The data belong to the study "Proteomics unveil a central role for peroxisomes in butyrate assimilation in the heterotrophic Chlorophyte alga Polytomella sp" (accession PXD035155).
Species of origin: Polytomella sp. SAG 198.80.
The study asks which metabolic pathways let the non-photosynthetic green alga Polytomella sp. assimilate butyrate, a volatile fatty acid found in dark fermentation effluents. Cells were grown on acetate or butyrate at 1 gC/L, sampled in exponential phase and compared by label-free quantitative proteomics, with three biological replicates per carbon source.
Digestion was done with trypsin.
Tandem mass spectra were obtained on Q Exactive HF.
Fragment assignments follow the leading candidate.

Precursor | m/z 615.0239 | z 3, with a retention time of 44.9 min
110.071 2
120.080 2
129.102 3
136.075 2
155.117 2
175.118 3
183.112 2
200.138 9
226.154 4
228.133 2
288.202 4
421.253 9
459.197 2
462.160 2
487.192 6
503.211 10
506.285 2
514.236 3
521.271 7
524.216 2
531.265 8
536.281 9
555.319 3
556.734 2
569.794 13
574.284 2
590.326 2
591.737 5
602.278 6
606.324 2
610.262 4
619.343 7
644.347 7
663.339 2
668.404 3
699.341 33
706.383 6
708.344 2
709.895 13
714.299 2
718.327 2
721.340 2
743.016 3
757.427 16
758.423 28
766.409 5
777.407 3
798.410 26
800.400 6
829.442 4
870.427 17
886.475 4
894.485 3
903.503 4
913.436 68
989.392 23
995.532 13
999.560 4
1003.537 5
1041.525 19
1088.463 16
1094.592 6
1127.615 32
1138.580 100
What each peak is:
175.118: y1
531.265: y4
644.347: y5
757.427: y6
894.485: y7
995.532: y8
1094.592: y9
709.895: y12^2
758.423: y13^2
514.236: y4-17
110.071: Imm-H
Rank 1: LLTPPQVVTHIIPC(cam)VR
Chance of being right: 0.99
Close rivals: none close
Modifications: carbamidomethylation on C14
Elemental formula: C84H143N23O21S
Precursor error: -2.8 ppm
Matched intensity: 16%
Backbone bonds with an ion: 9 of 15
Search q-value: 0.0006
From protein: TOG domain-containing protein (PPAR00522_LOCUS3830, A0A7S0Y9B7)
Measured neutral mass: 1842.050 Da
Order not shown by the fragments: L1-T3, P5-V7, P13-V15